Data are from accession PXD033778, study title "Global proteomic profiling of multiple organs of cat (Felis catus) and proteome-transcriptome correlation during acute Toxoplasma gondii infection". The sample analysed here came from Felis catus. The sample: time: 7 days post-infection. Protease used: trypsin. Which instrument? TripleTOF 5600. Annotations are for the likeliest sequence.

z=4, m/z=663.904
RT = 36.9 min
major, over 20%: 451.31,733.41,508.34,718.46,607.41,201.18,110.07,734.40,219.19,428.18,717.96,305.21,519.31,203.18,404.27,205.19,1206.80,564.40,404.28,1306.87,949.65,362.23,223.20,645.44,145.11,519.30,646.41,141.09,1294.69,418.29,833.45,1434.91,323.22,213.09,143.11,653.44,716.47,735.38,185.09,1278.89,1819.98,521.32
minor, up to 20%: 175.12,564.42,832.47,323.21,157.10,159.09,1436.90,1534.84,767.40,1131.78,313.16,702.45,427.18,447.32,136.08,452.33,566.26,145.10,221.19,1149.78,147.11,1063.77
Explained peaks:
y1	451.31
y2	508.34
y3	607.41
b5	1149.78
b6	1206.80
b7 2+	653.44
b8	1434.91
b8 2+	717.96
b5-H2O	1131.78
int(PSGAD)	428.18
b8 2+ isotope	718.46
Match: (itraq8)-K(itraq8)VLLSGVEPSGADALVGK(itraq8) [fairly confident, 90%]
Mods: an iTRAQ 8-plex tag on the N-terminus, an iTRAQ 8-plex tag on K1 and an iTRAQ 8-plex tag on K18 | Matched intensity: 27% | Bonds covered: 7 of 17 | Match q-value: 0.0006